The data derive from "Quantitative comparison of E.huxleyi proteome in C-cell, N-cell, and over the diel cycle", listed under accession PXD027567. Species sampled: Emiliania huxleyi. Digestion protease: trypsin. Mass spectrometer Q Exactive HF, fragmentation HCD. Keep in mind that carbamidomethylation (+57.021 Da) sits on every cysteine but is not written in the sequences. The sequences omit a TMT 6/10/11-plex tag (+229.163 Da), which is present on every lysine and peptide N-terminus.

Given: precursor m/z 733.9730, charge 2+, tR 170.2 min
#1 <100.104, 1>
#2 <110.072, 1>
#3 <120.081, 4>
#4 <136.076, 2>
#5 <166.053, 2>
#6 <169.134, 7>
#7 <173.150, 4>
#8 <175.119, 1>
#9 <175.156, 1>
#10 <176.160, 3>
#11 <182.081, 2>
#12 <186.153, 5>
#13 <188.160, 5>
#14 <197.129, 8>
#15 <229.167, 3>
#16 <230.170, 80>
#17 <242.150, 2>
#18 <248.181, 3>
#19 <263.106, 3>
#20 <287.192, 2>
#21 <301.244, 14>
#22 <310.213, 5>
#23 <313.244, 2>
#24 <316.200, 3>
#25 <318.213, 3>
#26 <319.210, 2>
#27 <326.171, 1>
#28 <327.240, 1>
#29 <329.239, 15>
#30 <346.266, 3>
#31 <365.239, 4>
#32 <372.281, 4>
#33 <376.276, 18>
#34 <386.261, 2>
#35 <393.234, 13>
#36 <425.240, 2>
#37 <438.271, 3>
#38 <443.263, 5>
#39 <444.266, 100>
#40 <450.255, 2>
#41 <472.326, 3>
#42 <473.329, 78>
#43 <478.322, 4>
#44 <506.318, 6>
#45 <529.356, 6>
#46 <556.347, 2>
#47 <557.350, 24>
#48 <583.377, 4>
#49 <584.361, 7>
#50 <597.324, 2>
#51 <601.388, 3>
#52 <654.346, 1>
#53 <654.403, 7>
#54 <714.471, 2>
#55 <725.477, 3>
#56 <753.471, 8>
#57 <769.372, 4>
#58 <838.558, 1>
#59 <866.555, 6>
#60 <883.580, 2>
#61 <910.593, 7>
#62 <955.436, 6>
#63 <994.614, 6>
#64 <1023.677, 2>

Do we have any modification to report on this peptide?
No, none to report.

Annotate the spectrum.
int PV-CO 169.134
int PV 197.129
intact tag 230.170
int LQ 242.150
a1 301.244
int LPV 310.213
int DLP 326.171
b1 329.239
y1 376.276
int DLPV 425.240
int PVLQ 438.271
b2 444.266
y2 473.329
a3 529.356
b3 557.350
y3-H2O 583.377
y3-NH3 584.361
y3 601.388
b4 654.403
y4 714.471
a5 725.477
b5 753.471
a6 838.558
b6 866.555
y6 910.593
b7 994.614
y7 1023.677

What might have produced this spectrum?
  VDLPVLQPK (99%)

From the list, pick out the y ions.
y1, y2, y3, y4, y6 and y7.